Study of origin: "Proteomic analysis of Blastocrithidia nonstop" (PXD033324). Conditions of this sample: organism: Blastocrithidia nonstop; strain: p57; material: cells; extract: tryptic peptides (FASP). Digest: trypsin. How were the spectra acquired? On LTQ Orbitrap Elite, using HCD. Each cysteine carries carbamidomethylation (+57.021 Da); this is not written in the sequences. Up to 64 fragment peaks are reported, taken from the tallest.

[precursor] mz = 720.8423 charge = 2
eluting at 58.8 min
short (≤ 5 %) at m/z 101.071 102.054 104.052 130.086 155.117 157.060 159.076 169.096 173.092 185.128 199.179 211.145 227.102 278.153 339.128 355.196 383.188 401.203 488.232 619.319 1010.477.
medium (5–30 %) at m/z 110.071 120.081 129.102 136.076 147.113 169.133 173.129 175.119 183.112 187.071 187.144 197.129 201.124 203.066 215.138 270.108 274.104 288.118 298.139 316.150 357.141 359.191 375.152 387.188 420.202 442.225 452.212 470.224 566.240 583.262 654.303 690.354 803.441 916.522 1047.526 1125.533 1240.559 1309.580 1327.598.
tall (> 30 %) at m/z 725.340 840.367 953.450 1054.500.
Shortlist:
#1 LSDATIDAAYGGMR	very strong, 99%
Modified residues: none; Formula: C60H97N17O22S; Error: -1.0 ppm; Backbone bonds with an ion: 11 of 13; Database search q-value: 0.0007; Order taken from the database: G11-M13
Annotation: 104.05 imm M | 136.08 imm Y | 159.08 DA-CO internal | 173.09 AT internal | 173.13 a(2) | 175.12 y(1) | 183.11 b(2)-H2O | 187.07 DA internal | 187.14 TI-CO internal | 197.13 TI-H2O internal | 201.12 b(2) | 203.07 SD internal | 215.14 TI internal | 270.11 DAT-H2O internal | 274.10 SDA internal | 288.12 DAT internal | 298.14 b(3)-H2O | 316.15 b(3) | 359.19 a(4) | 375.15 SDAT internal | 387.19 b(4) | 401.20 DATI internal | 420.20 y(4) | 470.22 b(5)-H2O | 488.23 b(5) | 566.24 y(5)-NH3 | 583.26 y(5) | 654.30 y(6) | 725.34 y(7) | 840.37 y(8) | 953.45 y(9) | 1054.50 y(10) | 1125.53 y(11) | 1240.56 y(12) | 1309.58 y(13)-H2O | 1327.60 y(13)